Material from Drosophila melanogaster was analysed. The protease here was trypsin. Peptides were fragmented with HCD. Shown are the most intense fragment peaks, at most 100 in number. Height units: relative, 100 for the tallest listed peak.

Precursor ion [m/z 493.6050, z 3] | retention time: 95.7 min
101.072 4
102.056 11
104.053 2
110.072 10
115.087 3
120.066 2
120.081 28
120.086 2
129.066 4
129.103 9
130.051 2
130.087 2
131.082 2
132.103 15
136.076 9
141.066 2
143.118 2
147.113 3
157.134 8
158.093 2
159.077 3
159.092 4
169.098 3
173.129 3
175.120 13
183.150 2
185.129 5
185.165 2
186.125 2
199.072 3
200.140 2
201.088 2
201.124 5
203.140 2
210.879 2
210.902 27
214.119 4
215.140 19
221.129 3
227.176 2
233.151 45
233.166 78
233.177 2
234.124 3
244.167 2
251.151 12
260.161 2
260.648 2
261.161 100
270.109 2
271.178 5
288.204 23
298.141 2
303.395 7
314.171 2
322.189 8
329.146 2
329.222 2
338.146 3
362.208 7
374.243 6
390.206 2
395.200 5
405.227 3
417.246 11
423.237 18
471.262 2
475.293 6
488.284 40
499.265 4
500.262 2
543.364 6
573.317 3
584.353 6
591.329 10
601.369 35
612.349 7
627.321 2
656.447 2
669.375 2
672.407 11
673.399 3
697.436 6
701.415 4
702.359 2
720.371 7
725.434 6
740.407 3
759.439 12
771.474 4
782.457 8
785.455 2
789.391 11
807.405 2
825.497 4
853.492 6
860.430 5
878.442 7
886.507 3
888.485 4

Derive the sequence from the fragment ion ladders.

Precursor m/z 493.6050, charge 3+, neutral mass 1477.793 Da.

Beginning at water plus a proton (19.018), read the y ions from the C-terminus:
y1 175.120: +156.102 = R
y2 288.204: +113.084 = L/I
y3 417.246: +129.042 = E
y4 488.284: +71.038 = A
y5 601.369: +113.085 = L/I
y6 672.407: +71.038 = A
y7 759.439: +87.032 = S
y8 888.485: +129.046 = E
Delta (MH+ - last y): 590.32 = a gap (residues unknown)

Stepping through the b ions from the N-terminus, beginning from a proton (1.007):
b2 251.151: +250.144 = a gap, perhaps H + L/I
b3 322.189: +71.038 = A
b4 423.237: +101.048 = T
b6 591.329: +168.092 = a gap, perhaps A + P
b7 720.371: +129.042 = E
b8 807.405: +87.034 = S
b9 878.442: +71.037 = A

That gives <gap 250.144>AT<gap 168.092>ESALAELR; these steps do not settle the rest. L stands for leucine or isoleucine, which have the same mass.

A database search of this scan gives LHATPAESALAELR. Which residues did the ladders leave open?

The gap of 250.144 is LH, calculated 250.143.
The gap of 168.092 is PA, calculated 168.090.
The whole peptide comes to 1477.789 Da, against 1477.793 measured.

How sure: almost certain
Peak assignments: {"102.056": "immonium E", "110.072": "immonium H", "158.093": "y1-17", "175.120": "y1", "251.151": "b2", "260.648": "b5^2", "271.178": "y2-17", "288.204": "y2", "298.141": "PAE internal", "314.171": "LAE internal", "322.189": "b3", "395.200": "b8-18^2", "405.227": "b4-18", "417.246": "y3", "423.237": "b4", "471.262": "y4-17", "488.284": "y4", "573.317": "b6-18", "591.329": "b6", "601.369": "y5", "672.407": "y6", "702.359": "b7-18", "720.371": "b7", "759.439": "y7", "789.391": "b8-18", "807.405": "b8", "860.430": "b9-18", "878.442": "b9", "888.485": "y8"}